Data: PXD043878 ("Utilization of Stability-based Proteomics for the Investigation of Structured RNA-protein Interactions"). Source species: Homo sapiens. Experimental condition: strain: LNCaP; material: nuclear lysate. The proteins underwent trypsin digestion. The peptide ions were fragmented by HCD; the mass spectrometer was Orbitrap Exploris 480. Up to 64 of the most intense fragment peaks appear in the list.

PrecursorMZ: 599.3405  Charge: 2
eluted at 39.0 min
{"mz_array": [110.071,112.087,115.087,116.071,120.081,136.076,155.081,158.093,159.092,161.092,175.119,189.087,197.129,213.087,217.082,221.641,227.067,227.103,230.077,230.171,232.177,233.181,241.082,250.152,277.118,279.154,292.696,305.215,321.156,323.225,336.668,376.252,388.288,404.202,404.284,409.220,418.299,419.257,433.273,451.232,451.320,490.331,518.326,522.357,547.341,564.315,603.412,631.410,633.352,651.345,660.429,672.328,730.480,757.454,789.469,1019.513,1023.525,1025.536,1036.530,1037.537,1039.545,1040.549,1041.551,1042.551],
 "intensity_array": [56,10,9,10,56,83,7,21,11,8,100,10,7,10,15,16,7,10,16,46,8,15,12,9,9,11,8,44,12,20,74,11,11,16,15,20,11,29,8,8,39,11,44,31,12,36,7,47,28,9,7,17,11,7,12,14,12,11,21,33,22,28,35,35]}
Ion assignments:
175.119: y1
409.220: y3
651.345: y5
418.299: b1
547.341: b2
660.429: b3
789.469: b4
158.093: y1-NH3
321.156: y2-NH3
112.087: imm. R-NH3
136.076: imm. Y
305.215: cleaved tag
Putative peptide: [+304.2071]-LELEAYR
Confidence in the match: 90%
Modified residues: a TMTpro tag on the N-terminus
Formula: C48[13C]7H89N11[15N]2O16
Theoretical neutral mass: 1196.6726 Da
Mass error: -5.1 ppm
Cleavages seen: 5 of 6
Species: Homo sapiens
Observed mass: 1196.666 Da
Stretches of unproven order: A5-Y6